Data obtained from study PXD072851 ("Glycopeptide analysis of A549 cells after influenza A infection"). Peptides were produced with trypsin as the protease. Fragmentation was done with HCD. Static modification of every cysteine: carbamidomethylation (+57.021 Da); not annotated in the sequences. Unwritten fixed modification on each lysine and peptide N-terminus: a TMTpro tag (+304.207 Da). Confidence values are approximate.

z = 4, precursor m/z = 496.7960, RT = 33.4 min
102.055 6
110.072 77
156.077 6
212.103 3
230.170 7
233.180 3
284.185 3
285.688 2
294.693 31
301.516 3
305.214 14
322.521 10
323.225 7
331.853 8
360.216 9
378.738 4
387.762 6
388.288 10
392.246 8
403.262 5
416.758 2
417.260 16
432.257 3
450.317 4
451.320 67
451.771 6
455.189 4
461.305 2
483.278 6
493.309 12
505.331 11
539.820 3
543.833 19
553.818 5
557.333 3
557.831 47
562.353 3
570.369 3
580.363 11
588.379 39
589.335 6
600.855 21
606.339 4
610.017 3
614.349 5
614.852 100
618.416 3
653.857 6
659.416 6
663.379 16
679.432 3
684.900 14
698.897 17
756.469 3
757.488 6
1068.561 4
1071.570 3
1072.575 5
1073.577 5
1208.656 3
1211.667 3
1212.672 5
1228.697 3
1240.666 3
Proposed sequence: SLIRPNENPAHK (more likely than not); else SIIRPNENPAHK (less likely)
Assignments for the first candidate:
102.055 6 imm E
110.072 77 imm H
156.077 6 unassigned
212.103 3 PN internal
230.170 7 unassigned
233.180 3 unassigned
284.185 3 unassigned
285.688 2 unassigned
294.693 31 y(2)^2+
301.516 3 unassigned
305.214 14 whole tag
322.521 10 unassigned
323.225 7 unassigned
331.853 8 unassigned
360.216 9 unassigned
378.738 4 y(4)^2+
387.762 6 b(4)^2+
388.288 10 unassigned
392.246 8 b(1)
403.262 5 unassigned
416.758 2 unassigned
417.260 16 unassigned
432.257 3 unassigned
450.317 4 unassigned
451.320 67 y(1)
451.771 6 unassigned
455.189 4 PNEN internal
461.305 2 unassigned
483.278 6 unassigned
493.309 12 b(6)^2+
505.331 11 b(2)
539.820 3 unassigned
543.833 19 unassigned
553.818 5 unassigned
557.333 3 unassigned
557.831 47 b(7)^2+
562.353 3 unassigned
570.369 3 y(2)-H2O
580.363 11 unassigned
588.379 39 y(2)
589.335 6 unassigned
600.855 21 unassigned
606.339 4 b(8)-NH3^2+
610.017 3 unassigned
614.349 5 unassigned
614.852 100 b(8)^2+
618.416 3 b(3)
653.857 6 unassigned
659.416 6 y(3)
663.379 16 b(9)^2+
679.432 3 unassigned
684.900 14 unassigned
698.897 17 b(10)^2+
756.469 3 y(4)
757.488 6 b(4)-NH3
1068.561 4 unassigned
1071.570 3 unassigned
1072.575 5 unassigned
1073.577 5 unassigned
1208.656 3 unassigned
1211.667 3 b(8)-NH3
1212.672 5 unassigned
1228.697 3 b(8)
1240.666 3 unassigned